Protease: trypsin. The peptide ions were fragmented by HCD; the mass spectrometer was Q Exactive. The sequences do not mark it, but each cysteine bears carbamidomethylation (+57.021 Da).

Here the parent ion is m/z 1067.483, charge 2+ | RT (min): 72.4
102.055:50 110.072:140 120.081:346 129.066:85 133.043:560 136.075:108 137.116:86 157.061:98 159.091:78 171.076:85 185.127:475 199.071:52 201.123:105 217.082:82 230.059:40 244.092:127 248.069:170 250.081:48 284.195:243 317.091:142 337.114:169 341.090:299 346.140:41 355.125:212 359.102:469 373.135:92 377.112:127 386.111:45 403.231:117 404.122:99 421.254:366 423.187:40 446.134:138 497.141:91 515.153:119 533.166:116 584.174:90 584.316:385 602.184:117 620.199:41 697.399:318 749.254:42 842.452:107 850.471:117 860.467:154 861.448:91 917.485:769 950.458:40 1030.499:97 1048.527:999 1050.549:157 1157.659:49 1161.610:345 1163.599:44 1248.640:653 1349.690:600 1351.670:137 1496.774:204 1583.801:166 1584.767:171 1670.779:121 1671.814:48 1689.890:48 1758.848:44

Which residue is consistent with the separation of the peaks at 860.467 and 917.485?
The gap amounts to 57.018; the matching residue is glycine (G) at residue mass 57.021.

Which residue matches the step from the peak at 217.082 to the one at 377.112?
The residue mass of cysteine (C) with carbamidomethylation is 160.031, which matches the gap of 160.030.

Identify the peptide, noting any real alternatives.
ESCSSSFTSIMGYLYHVR[+10.0083], probability 0.99

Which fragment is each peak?
1048.527 -> y8, 917.485 -> y7, 1248.640 -> y10, 1349.690 -> y11, 133.043 -> C(cam) immonium, 185.127 -> y1, 359.102 -> b3-18, 584.316 -> y4, 421.254 -> y3, 120.081 -> F immonium, 1161.610 -> y9, 697.399 -> y5, 284.195 -> y2, 248.069 -> int(SC), 1583.801 -> y13, 860.467 -> y6, 110.072 -> H immonium, 446.134 -> b4-18, 377.112 -> b3, 533.166 -> b5-18, 136.075 -> Y immonium, 201.123 -> int(SI), 217.082 -> b2, 199.071 -> b2-18, 102.055 -> a1, 620.199 -> b6-18, 423.187 -> int(SSFT), 230.059 -> int(SC-18)

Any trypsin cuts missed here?
It has none.